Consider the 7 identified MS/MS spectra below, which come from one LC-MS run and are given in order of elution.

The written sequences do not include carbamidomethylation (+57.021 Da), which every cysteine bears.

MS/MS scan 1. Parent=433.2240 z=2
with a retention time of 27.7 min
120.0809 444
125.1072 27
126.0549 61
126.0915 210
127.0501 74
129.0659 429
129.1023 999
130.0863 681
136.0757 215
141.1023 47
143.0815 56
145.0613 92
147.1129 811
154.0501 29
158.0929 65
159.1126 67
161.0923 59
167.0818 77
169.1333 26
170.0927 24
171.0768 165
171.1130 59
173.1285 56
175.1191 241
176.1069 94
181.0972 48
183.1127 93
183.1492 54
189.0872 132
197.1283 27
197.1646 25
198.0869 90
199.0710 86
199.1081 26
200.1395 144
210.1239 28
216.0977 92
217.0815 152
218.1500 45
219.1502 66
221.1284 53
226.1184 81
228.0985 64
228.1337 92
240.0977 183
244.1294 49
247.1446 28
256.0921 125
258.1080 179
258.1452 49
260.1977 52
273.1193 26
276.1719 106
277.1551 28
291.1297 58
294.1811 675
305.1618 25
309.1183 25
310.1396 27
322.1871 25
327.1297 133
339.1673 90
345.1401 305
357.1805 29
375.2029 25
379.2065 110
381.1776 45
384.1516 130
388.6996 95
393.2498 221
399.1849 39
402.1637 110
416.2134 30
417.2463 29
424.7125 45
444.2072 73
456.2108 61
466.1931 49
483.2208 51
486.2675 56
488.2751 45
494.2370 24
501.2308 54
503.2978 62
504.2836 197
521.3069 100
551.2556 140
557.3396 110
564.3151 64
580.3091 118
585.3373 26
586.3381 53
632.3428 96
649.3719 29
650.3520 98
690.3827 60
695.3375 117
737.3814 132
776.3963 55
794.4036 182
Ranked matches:
#1 AGSEQVFK: 99%
Precursor error: -0.8 ppm; Bonds covered: 7 of 7; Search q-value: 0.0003; Protein's organism: Treponema denticola
Fragment assignments: 120.0809: F immonium, 127.0501: internal GS-H2O, 129.0659: b2, 129.1023: y1-H2O, 130.0863: y1-NH3, 145.0613: internal GS, 147.1129: y1, 189.0872: internal SE-CO, 198.0869: b3-H2O, 199.0710: internal SE-H2O, 200.1395: internal QV-CO, 216.0977: b3, 217.0815: internal SE, 219.1502: internal VF-CO, 228.1337: internal QV, 240.0977: internal EQ-H2O, 247.1446: internal VF, 258.1080: internal EQ, 276.1719: y2-H2O, 277.1551: y2-NH3, 294.1811: y2, 327.1297: b4-H2O, 345.1401: b4, 375.2029: internal QVF, 388.6996: y7-H2O²⁺, 393.2498: y3, 402.1637: internal GSEQ, 424.7125: p-NH3²⁺, 444.2072: internal SEQV, 503.2978: y4-H2O, 504.2836: y4-NH3, 521.3069: y4, 632.3428: y5-H2O, 650.3520: y5, 737.3814: y6, 776.3963: y7-H2O, 794.4036: y7

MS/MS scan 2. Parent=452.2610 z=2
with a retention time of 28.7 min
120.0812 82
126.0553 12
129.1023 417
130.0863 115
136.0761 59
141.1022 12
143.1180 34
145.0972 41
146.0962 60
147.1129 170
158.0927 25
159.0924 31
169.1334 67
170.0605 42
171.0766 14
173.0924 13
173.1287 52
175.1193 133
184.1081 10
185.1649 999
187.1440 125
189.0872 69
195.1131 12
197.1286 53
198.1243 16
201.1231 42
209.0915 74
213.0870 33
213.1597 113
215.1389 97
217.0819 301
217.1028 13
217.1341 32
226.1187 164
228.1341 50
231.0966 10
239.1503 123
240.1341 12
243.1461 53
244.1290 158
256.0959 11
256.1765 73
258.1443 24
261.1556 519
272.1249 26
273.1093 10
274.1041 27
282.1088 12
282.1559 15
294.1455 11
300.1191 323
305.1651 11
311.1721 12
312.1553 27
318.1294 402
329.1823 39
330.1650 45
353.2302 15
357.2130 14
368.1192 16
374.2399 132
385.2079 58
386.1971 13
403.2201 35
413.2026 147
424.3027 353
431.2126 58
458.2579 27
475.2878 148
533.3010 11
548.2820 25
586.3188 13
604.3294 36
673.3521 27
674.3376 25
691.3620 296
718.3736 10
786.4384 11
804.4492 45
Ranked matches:
#1 VISETINK: 98%
Precursor error: +0.2 ppm; Bonds covered: 7 of 7; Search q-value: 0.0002; Protein's organism: Treponema denticola
Fragment assignments: 129.1023: y1-H2O, 130.0863: y1-NH3, 147.1129: y1, 173.1287: internal IS-CO, 185.1649: a2, 187.1440: internal TI-CO, 189.0872: internal SE-CO, 197.1286: internal TI-H2O, 201.1231: internal IS, 213.0870: internal ET-H2O, 213.1597: b2, 215.1389: internal TI, 217.0819: internal SE, 228.1341: internal IN, 231.0966: internal ET, 243.1461: y2-H2O, 244.1290: y2-NH3, 261.1556: y2, 300.1191: internal SET-H2O, 311.1721: internal TIN-H2O, 312.1553: internal ISE-H2O, 318.1294: internal SET, 329.1823: internal TIN, 330.1650: internal ISE, 357.2130: y3-NH3, 374.2399: y3, 431.2126: internal ISET, 458.2579: y4-NH3, 475.2878: y4, 586.3188: y5-H2O, 604.3294: y5, 673.3521: y6-H2O, 674.3376: y6-NH3, 691.3620: y6, 786.4384: y7-H2O, 804.4492: y7

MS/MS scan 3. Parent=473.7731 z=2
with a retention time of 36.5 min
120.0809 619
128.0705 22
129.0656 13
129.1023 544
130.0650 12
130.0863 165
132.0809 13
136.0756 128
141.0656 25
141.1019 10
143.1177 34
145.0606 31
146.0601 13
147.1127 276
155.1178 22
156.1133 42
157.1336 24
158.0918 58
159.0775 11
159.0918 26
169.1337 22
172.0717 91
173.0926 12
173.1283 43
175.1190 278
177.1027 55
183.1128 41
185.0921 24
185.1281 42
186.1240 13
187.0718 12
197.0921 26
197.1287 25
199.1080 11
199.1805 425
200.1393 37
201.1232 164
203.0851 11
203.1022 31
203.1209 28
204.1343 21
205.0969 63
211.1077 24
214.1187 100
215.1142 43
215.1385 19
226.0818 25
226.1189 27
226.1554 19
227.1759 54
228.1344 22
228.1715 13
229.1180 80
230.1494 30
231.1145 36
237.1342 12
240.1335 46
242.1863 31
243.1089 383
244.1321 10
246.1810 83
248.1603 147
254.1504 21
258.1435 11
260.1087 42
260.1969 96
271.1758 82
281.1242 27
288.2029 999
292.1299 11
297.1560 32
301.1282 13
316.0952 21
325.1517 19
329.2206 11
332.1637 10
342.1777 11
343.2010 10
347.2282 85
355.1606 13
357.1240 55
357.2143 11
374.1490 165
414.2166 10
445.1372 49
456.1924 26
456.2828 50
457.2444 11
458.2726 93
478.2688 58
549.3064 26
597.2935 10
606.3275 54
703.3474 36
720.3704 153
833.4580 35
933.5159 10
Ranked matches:
#1 IINGAMVTK: 99%
Precursor error: -0.1 ppm; Bonds covered: 8 of 8; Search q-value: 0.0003; Protein's organism: Treponema denticola
Fragment assignments: 129.1023: y1-H2O, 130.0863: y1-NH3, 147.1127: y1, 199.1805: a2, 227.1759: b2, 230.1494: y2-H2O, 243.1089: internal NGA, 248.1603: y2, 260.1087: internal GAM, 329.2206: y3-H2O, 332.1637: internal MVT, 347.2282: y3, 374.1490: internal NGAM, 478.2688: y4, 549.3064: y5, 606.3275: y6, 703.3474: y7-NH3, 720.3704: y7, 833.4580: y8

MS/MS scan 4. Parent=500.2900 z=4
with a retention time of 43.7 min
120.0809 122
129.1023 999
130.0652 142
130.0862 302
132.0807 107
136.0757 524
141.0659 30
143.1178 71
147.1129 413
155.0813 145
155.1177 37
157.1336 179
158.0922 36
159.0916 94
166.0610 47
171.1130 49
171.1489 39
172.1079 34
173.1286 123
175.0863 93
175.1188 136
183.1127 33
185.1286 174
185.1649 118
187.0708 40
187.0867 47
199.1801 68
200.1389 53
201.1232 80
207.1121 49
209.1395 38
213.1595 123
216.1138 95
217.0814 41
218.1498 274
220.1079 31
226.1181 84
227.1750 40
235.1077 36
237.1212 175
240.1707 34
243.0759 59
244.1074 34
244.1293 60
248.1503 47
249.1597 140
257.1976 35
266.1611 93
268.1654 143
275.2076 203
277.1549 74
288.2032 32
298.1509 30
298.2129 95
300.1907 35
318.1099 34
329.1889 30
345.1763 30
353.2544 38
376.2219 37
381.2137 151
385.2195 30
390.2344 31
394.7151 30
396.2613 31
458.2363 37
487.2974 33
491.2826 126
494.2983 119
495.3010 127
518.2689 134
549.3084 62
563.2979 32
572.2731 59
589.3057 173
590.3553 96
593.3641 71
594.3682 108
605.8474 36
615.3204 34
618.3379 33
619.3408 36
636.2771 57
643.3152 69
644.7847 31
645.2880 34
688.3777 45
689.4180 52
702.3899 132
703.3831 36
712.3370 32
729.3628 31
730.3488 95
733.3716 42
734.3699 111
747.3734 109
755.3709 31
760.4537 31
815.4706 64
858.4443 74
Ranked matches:
#1 RTAENASKPGLLAVVTDKK: 99%
Precursor error: +2.0 ppm; Bonds covered: 14 of 18; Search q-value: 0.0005; Protein's organism: Treponema denticola
Fragment assignments: 129.1023: y1-H2O, 130.0862: y1-NH3, 147.1129: y1, 257.1976: y2-H2O, 275.2076: y2, 329.1889: b3, 390.2344: y3, 458.2363: b4, 491.2826: y4, 563.2979: b11²⁺, 572.2731: b5, 590.3553: y5, 615.3204: a6, 643.3152: b6, 689.4180: y6, 712.3370: b7-H2O, 730.3488: b7, 760.4537: y7, 858.4443: b8
Likely also present: AIILAGGAGTR [z=2] - 175.1188: y1, 185.1286: b2, 298.2129: b3, 518.2689: y6, 589.3057: y7, 702.3899: y8, 815.4706: y9

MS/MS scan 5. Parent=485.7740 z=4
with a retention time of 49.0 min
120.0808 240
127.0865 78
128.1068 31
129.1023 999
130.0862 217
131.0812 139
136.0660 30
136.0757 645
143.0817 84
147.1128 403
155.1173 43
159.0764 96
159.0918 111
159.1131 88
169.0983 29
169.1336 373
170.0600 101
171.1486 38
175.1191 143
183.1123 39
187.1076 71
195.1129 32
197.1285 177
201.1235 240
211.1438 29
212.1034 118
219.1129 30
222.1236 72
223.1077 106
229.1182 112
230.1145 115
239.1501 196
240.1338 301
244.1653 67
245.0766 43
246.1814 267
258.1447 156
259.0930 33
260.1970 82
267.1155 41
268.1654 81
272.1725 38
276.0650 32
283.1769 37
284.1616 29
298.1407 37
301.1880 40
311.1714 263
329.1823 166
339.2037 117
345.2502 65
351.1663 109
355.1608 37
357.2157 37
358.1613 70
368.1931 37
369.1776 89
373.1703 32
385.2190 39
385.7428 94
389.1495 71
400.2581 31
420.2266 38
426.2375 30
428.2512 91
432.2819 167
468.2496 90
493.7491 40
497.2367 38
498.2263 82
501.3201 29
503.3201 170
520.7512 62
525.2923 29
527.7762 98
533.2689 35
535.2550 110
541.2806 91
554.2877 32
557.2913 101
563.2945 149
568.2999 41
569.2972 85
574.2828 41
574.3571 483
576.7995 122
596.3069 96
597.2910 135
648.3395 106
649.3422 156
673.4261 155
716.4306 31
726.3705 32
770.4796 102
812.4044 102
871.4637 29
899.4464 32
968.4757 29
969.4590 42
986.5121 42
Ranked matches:
#1 QKEEVKEDLAPVAASVVK: 99%
Precursor error: +2.2 ppm; Bonds covered: 9 of 17; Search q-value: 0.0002; Protein's organism: Treponema denticola
Fragment assignments: 120.0808: b2-H2O²⁺, 129.1023: y1-H2O, 130.0862: y1-NH3, 147.1128: y1, 212.1034: internal AAS-H2O, 230.1145: internal AAS, 239.1501: b2-H2O, 240.1338: b2-NH3, 246.1814: y2, 258.1447: internal ASV, 268.1654: internal APV, 329.1823: internal VAAS, 339.2037: internal APVA, 345.2502: y3, 355.1608: internal KED-H2O, 357.2157: internal EVK, 358.1613: internal EEV, 368.1931: b3-H2O, 369.1776: b3-NH3, 373.1703: internal KED, 385.7428: y8²⁺, 426.2375: internal PVAAS, 432.2819: y4, 493.7491: b8²⁺, 497.2367: b4-H2O, 503.3201: y5, 541.2806: b9-H2O²⁺, 574.3571: y6, 576.7995: b10-H2O²⁺, 596.3069: b5-H2O, 597.2910: b5-NH3, 673.4261: y7, 770.4796: y8, 968.4757: b8-H2O, 969.4590: b8-NH3

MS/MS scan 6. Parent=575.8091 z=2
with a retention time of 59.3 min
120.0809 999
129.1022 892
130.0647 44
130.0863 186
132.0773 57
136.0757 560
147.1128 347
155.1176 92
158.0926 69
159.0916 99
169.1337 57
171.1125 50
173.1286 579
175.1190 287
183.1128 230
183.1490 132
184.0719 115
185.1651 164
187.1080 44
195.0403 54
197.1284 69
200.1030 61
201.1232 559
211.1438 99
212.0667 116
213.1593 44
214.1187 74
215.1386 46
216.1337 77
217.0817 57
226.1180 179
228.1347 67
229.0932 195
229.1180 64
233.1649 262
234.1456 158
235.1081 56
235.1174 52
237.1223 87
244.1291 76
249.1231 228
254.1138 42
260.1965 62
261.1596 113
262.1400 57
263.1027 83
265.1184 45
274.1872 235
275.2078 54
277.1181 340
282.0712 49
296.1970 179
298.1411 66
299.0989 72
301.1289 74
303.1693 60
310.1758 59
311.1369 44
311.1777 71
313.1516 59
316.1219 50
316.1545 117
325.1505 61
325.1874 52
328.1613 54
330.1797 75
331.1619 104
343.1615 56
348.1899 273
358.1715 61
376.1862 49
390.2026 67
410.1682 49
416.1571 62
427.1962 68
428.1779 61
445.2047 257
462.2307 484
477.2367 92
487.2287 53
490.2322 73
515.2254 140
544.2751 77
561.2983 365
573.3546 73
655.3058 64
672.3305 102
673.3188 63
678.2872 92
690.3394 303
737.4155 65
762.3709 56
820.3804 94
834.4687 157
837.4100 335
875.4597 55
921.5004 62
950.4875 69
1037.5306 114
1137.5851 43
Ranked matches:
#1 ISLFEVNNSK: 99%
Precursor error: +0.6 ppm; Bonds covered: 9 of 9; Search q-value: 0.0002; Protein's organism: Treponema denticola
Fragment assignments: 120.0809: F immonium, 129.1022: y1-H2O, 130.0863: y1-NH3, 147.1128: y1, 173.1286: a2, 183.1128: b2-H2O, 201.1232: b2, 214.1187: internal VN, 216.1337: y2-H2O, 229.0932: internal NN, 229.1180: internal EV, 233.1649: internal LF-CO, 234.1456: y2, 249.1231: internal FE-CO, 261.1596: internal LF, 277.1181: internal FE, 296.1970: b3-H2O, 325.1505: internal EVN-H2O, 328.1613: internal VNN, 330.1797: y3-H2O, 331.1619: y3-NH3, 343.1615: internal EVN, 348.1899: y3, 376.1862: internal FEV, 390.2026: internal LFE, 445.2047: y4-NH3, 462.2307: y4, 477.2367: internal SLFE, 490.2322: internal FEVN, 544.2751: y5-NH3, 561.2983: y5, 672.3305: y6-H2O, 673.3188: y6-NH3, 690.3394: y6, 820.3804: y7-NH3, 837.4100: y7, 950.4875: y8, 1037.5306: y9

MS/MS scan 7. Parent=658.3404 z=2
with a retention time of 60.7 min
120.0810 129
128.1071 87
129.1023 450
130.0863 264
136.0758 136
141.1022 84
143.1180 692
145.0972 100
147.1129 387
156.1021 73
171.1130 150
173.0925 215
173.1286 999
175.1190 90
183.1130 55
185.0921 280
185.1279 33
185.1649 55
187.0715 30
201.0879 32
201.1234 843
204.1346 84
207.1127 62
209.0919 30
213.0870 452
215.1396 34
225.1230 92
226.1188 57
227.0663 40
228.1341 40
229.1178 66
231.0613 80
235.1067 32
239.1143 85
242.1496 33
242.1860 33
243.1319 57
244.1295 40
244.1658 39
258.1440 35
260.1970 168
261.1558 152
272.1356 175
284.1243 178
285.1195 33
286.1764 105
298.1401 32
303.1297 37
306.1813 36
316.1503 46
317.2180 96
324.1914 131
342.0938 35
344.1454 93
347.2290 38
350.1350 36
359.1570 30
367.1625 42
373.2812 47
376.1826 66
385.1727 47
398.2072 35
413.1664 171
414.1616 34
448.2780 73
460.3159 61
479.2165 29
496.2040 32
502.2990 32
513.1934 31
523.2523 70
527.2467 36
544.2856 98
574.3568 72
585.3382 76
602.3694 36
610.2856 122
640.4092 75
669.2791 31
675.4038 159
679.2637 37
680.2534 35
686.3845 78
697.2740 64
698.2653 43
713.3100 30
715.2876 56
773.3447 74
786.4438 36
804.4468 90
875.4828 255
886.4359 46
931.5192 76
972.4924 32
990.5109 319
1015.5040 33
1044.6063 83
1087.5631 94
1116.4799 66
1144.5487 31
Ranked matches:
#1 DIPDAETNSLLK: 99%
Precursor error: -0.4 ppm; Bonds covered: 10 of 11; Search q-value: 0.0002; Protein's organism: Treponema denticola
Fragment assignments: 129.1023: y1-H2O, 130.0863: y1-NH3, 147.1129: y1, 201.1234: a2, 229.1178: b2, 242.1860: y2-H2O, 260.1970: y2, 284.1243: internal PDA, 285.1195: internal TNS-H2O, 303.1297: internal TNS, 373.2812: y3, 413.1664: internal PDAE, 460.3159: y4, 544.2856: y10²⁺, 574.3568: y5, 675.4038: y6, 786.4438: y7-H2O, 804.4468: y7, 875.4828: y8, 972.4924: y9-H2O, 990.5109: y9, 1087.5631: y10
Likely also present: SIDDLYSFDNK [z=2] - 261.1558: y2, 316.1503: b3, 376.1826: y3, 523.2523: y4, 610.2856: y5, 773.3447: y6, 886.4359: y7, 1116.4799: y9

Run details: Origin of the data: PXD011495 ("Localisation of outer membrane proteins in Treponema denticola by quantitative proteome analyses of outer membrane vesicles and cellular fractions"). The origin of the sample is Treponema denticola ATCC 35405. Conditions of this sample: strain: ATCC 35405. Enzymatic digestion was performed using trypsin. Note that the instrument was Q Exactive.